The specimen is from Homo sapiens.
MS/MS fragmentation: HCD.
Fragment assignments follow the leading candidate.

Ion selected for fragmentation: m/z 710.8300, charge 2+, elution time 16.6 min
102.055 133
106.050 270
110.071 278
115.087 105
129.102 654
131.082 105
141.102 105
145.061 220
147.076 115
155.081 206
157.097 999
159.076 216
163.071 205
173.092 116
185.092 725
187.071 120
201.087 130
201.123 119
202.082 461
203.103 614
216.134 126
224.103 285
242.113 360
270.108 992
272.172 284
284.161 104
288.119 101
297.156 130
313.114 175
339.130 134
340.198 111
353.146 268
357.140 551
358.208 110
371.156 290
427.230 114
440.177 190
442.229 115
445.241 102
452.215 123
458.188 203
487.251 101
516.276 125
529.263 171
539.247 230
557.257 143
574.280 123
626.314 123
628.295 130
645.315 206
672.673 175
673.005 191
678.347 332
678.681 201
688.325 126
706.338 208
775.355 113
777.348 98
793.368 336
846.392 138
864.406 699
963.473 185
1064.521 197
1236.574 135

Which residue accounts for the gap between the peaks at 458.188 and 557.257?
The observed gap, 99.069, agrees with the residue mass of valine (V), 99.068.

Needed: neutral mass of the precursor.
1419.645 Da, where the mass equals 2 times (m/z − 1.00728).

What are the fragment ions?
106.050 y_1 +S | 163.071 y_2 +G | 706.338 y_8 | 793.368 y_9 +S | 864.406 y_10 +A | 963.473 y_11 +V | 1064.521 y_12 +T | 1236.574 y_14 +GD | 185.092 b_2 +SP | 242.113 b_3 +G | 357.140 b_4 +D | 458.188 b_5 +T | 557.257 b_6 +V | 628.295 b_7 +A | 145.061 y_2-H2O | 202.082 y_3-H2O | 688.325 y_8-H2O | 775.355 y_9-H2O | 846.392 y_10-H2O | 224.103 b_3-H2O | 339.130 b_4-H2O | 440.177 b_5-H2O | 539.247 b_6-H2O | 157.097 a_2 | 529.263 a_6 | 131.082 internal AS-CO | 155.081 internal PG | 159.076 internal AS | 173.092 internal AE-CO | 187.071 internal EG | 201.087 internal AE | 201.123 internal TV | 216.134 internal SK | 270.108 internal PGD | 288.119 internal SAE | 358.208 internal ASKA | 371.156 internal PGDT | 102.055 immonium E

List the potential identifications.
SPGDTVASKASAEGGS, secure

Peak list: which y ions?
y1, y2, y8, y9, y10, y11, y12 and y14.

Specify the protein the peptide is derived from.
Proteinase-activated receptor 4 (F2RL3, Q96RI0), residues 359 to 374.